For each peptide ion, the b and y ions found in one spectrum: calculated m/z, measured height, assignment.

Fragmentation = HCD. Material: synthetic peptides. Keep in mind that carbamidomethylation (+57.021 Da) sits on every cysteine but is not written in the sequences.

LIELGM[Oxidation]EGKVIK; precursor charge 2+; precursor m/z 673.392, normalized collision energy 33
147.113 -- 0.11 (y1)
227.175 -- 0.93 (b2)
356.218 -- 0.45 (b3)
410.733 -- 0.02 (y7^2+)
469.302 -- 0.04 (b4)
560.308 -- 0.38 (y10^2+)
820.460 -- 0.23 (y7)
877.481 -- 1.00 (y8)
990.565 -- 0.59 (y9)
1119.608 -- 0.68 (y10)
1232.692 -- 0.11 (y11)

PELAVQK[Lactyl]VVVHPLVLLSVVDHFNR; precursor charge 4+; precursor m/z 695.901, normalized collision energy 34
175.119 -- 0.09 (y1)
227.103 -- 1.00 (b2)
287.148 -- 0.15 (y4^2+)
289.162 -- 0.07 (y2)
296.156 -- 0.03 (y7^3+)
340.187 -- 0.46 (b3)
344.662 -- 0.09 (y5^2+)
394.196 -- 0.08 (y6^2+)
411.224 -- 0.39 (b4)
419.737 -- 0.14 (b7^2+)
436.230 -- 0.18 (y3)
443.730 -- 0.06 (y7^2+)
469.271 -- 0.03 (b8^2+)
487.246 -- 0.06 (y8^2+)
503.624 -- 0.04 (y13^3+)
510.292 -- 0.16 (b5)
543.788 -- 0.07 (y9^2+)
549.311 -- 0.04 (y14^3+)
573.289 -- 0.68 (y4)
600.330 -- 0.04 (y10^2+)
636.869 -- 0.04 (b11^2+)
638.351 -- 0.07 (b6)
648.379 -- 0.05 (y17^3+)
649.864 -- 0.06 (y11^2+)
688.316 -- 0.49 (y5)
706.406 -- 0.03 (y12^2+)
715.084 -- 0.04 (y18^3+)
741.938 -- 0.08 (b13^2+)
754.933 -- 0.26 (y13^2+)
757.771 -- 0.03 (y19^3+)
787.385 -- 0.51 (y6)
790.793 -- 0.04 (y20^3+)
791.472 -- 0.21 (b14^2+)
814.472 -- 0.16 (y21^3+)
823.462 -- 0.21 (y14^2+)
838.467 -- 0.11 (b7)
848.014 -- 0.09 (b15^2+)
872.996 -- 0.05 (y15^2+)
886.453 -- 0.23 (y7)
904.556 -- 0.03 (b16^2+)
922.531 -- 0.13 (y16^2+)
937.535 -- 0.10 (b8)
972.065 -- 0.20 (y17^2+)
973.485 -- 0.64 (y8)
1036.604 -- 0.08 (b9)
1072.123 -- 0.21 (y18^2+)
1086.569 -- 0.32 (y9)
1135.672 -- 0.05 (b10)
1136.152 -- 0.08 (y19^2+)
1185.686 -- 0.04 (y20^2+)
1199.653 -- 0.29 (y10)
1221.205 -- 0.04 (y21^2+)
1272.731 -- 0.03 (b11)
1298.722 -- 0.12 (y11)
1411.806 -- 0.08 (y12)
1508.858 -- 0.41 (y13)
1645.917 -- 0.07 (y14)

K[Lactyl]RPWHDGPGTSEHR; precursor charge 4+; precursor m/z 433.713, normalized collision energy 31
156.593 -- 0.28 (y2^2+)
175.119 -- 0.85 (y1)
179.116 -- 0.04 (b2^2+)
264.630 -- 0.45 (y4^2+)
298.152 -- 0.01 (b6^3+)
312.178 -- 1.00 (y2)
315.154 -- 0.06 (y5^2+)
317.159 -- 0.06 (b7^3+)
320.682 -- 0.01 (b4^2+)
349.510 -- 0.04 (b8^3+)
357.224 -- 0.36 (b2)
364.832 -- 0.14 (y10^3+)
368.518 -- 0.07 (b9^3+)
389.211 -- 0.52 (b5^2+)
392.191 -- 0.32 (y7^2+)
402.200 -- 0.04 (b10^3+)
420.702 -- 0.39 (y8^2+)
431.211 -- 0.05 (b11^3+)
441.220 -- 0.43 (y3)
446.725 -- 0.29 (b6^2+)
454.277 -- 0.02 (b3)
474.225 -- 0.04 (b12^3+)
475.236 -- 0.99 (b7^2+)
478.215 -- 0.24 (y9^2+)
511.243 -- 0.03 (y13^3+)
523.762 -- 0.10 (b8^2+)
528.253 -- 0.75 (y4)
546.745 -- 0.09 (y10^2+)
552.273 -- 0.83 (b9^2+)
602.797 -- 0.16 (b10^2+)
629.300 -- 0.22 (y5)
640.357 -- 0.48 (b4)
646.313 -- 0.03 (b11^2+)
686.322 -- 0.27 (y6)
688.311 -- 0.02 (y12^2+)
777.415 -- 0.14 (b5)
783.374 -- 0.05 (y7)
840.396 -- 0.01 (y8)
892.442 -- 0.16 (b6)
949.464 -- 0.10 (b7)
955.423 -- 0.06 (y9)

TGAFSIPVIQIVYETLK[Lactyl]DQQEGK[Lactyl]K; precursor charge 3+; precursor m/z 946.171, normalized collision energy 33
147.113 -- 0.47 (y1)
159.076 -- 0.52 (b2)
230.114 -- 0.89 (b3)
347.229 -- 0.22 (y2)
377.182 -- 0.17 (b4)
404.250 -- 0.64 (y3)
464.214 -- 0.19 (b5)
533.293 -- 0.35 (y4)
552.780 -- 0.10 (y8^2+)
577.298 -- 0.19 (b6)
661.352 -- 0.28 (y5)
773.419 -- 0.14 (b8)
789.410 -- 0.30 (y6)
886.503 -- 0.05 (b9)
904.437 -- 1.00 (y7)
1014.562 -- 0.14 (b10)
1032.547 -- 0.05 (y16^2+)
1104.553 -- 0.88 (y8)
1127.646 -- 0.09 (b11)
1217.637 -- 0.38 (y9)
1226.714 -- 0.07 (b12)
1318.685 -- 0.47 (y10)
1447.728 -- 0.30 (y11)
1610.791 -- 0.35 (y12)
1709.859 -- 0.19 (y13)